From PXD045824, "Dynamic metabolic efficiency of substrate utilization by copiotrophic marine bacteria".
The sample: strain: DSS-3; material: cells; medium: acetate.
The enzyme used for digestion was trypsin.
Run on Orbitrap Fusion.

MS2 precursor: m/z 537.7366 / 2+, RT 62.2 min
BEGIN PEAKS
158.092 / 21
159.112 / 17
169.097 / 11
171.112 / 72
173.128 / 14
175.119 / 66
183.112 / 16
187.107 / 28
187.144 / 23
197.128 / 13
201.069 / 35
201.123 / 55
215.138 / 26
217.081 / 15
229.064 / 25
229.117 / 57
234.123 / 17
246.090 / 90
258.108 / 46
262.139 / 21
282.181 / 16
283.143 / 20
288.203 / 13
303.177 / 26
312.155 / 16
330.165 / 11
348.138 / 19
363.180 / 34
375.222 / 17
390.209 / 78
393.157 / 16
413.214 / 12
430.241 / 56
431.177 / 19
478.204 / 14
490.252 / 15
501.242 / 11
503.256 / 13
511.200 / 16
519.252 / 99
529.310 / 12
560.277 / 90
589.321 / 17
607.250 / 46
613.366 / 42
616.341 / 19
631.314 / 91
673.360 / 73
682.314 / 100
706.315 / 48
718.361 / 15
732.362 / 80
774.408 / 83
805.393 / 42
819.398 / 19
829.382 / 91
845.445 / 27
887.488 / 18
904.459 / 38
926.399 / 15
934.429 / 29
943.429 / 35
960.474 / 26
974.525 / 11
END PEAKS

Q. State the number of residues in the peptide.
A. The peptide has 9 residues.

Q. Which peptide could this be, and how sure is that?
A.
- MNFYEGSAR	99%

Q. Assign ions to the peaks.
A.
m/z 158.092: y1-NH3
m/z 175.119: y1
m/z 229.064: b2-NH3
m/z 246.090: b2
m/z 390.209: y4
m/z 393.157: b3
m/z 501.242: y5-H2O
m/z 519.252: y5
m/z 682.314: y6
m/z 829.382: y7
m/z 926.399: y8-NH3
m/z 943.429: y8
Probably mixed in: AVVSEVDIDK/2 at m/z 537.79, with b2 171.112, y2 262.139, y3 375.222, y4 490.252, y5 589.321, y6 718.361, y7 805.393, y8 904.459